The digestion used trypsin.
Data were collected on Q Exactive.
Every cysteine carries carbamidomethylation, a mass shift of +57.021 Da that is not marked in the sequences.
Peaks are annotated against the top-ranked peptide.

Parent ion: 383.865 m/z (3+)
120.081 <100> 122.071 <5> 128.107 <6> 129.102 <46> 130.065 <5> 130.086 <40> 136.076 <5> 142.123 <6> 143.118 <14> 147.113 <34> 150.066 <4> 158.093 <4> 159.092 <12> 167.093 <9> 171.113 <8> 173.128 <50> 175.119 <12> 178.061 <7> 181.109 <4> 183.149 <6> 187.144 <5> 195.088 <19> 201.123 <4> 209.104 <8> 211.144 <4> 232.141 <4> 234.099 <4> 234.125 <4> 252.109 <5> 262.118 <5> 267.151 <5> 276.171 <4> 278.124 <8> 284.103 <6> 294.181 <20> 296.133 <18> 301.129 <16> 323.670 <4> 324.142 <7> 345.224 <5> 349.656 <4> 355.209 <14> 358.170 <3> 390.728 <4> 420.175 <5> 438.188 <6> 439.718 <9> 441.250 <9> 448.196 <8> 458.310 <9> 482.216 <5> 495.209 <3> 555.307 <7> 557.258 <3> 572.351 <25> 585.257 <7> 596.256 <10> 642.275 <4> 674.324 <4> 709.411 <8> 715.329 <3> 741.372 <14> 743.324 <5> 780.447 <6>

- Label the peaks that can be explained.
  147.113 [y1]; 294.181 [y2]; 441.250 [y3]; 741.372 [y5]; 439.718 [y6²⁺]; 129.102 [y1-H2O]; 130.086 [y1-NH3]; 276.171 [y2-H2O]; 187.144 [a2]; 278.124 [internal TGH-H2O]; 296.133 [internal TGH]; 438.188 [internal HWN]; 448.196 [internal WNF]; 482.216 [internal TGHW]; 495.209 [internal GHWN]; 585.257 [internal HWNF]; 120.081 [imm. F]; 159.092 [imm. W]

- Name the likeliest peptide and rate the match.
  1. ITGHWNFFK, 0.99

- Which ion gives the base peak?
  You are looking at imm. F at m/z 120.081, which corresponds to the immonium ion of phenylalanine.